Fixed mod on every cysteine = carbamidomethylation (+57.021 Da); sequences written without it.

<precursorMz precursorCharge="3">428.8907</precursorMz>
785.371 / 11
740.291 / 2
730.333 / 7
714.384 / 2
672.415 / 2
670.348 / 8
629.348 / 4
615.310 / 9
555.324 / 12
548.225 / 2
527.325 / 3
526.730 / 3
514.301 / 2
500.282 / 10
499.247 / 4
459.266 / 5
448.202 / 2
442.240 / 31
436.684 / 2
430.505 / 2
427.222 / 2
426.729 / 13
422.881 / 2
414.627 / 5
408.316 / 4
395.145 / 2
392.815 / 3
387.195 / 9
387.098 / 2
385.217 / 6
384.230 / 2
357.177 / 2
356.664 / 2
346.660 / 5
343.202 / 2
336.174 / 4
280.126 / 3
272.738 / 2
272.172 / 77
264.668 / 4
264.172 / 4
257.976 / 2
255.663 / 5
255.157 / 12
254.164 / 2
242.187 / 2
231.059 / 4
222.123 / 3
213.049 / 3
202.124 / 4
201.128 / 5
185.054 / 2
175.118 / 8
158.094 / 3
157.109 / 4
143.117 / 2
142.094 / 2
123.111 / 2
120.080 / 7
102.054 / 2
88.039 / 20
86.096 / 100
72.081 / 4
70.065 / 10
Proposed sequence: RLDGIDDIDPR
Confidence: 99%
Also possible: none
Formula: C53H89N17O20; Intensity explained: 70%; Bonds covered: 8 of 10; Taxon: Haloferax mediterranei
Labelled peaks:
785.371 / 11 b_7
740.291 / 2 n/a
730.333 / 7 y_6
714.384 / 2 n/a
672.415 / 2 n/a
670.348 / 8 b_6
629.348 / 4 n/a
615.310 / 9 y_5
555.324 / 12 b_5
548.225 / 2 n/a
527.325 / 3 a_5
526.730 / 3 n/a
514.301 / 2 n/a
500.282 / 10 y_4
499.247 / 4 n/a
459.266 / 5 n/a
448.202 / 2 n/a
442.240 / 31 b_4
436.684 / 2 n/a
430.505 / 2 n/a
427.222 / 2 n/a
426.729 / 13 n/a
422.881 / 2 p-H2O^3
414.627 / 5 n/a
408.316 / 4 n/a
395.145 / 2 n/a
392.815 / 3 n/a
387.195 / 9 y_3
387.098 / 2 n/a
385.217 / 6 b_3
384.230 / 2 n/a
357.177 / 2 n/a
356.664 / 2 y_6-H2O^2
346.660 / 5 n/a
343.202 / 2 n/a
336.174 / 4 n/a
280.126 / 3 n/a
272.738 / 2 n/a
272.172 / 77 y_2
264.668 / 4 n/a
264.172 / 4 n/a
257.976 / 2 n/a
255.663 / 5 n/a
255.157 / 12 n/a
254.164 / 2 n/a
242.187 / 2 n/a
231.059 / 4 internal DD
222.123 / 3 n/a
213.049 / 3 n/a
202.124 / 4 n/a
201.128 / 5 n/a
185.054 / 2 n/a
175.118 / 8 y_1
158.094 / 3 y_1-NH3
157.109 / 4 y_1-H2O
143.117 / 2 n/a
142.094 / 2 n/a
123.111 / 2 n/a
120.080 / 7 n/a
102.054 / 2 n/a
88.039 / 20 imm. D
86.096 / 100 imm. L/I
72.081 / 4 n/a
70.065 / 10 imm. P

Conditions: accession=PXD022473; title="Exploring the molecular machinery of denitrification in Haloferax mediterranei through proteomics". Source species: Haloferax mediterranei ATCC 33500. Recorded for this sample: strain: R-4 (ATCC 33500); material: membrane fraction (detergent micelles); genotype: wild type; treatment: anaerobic with 50 mM nitrate (denitrifying); time: 6 days anaerobic incubation; medium: 20% salt water with 0.5% yeast extract; extract: Triton X-100 solubilised membrane proteins; method: reversed-phase peptide LC, positive ESI QTOF, Auto MS/MS. The digesting enzyme was trypsin. Precursor fragmentation: CID.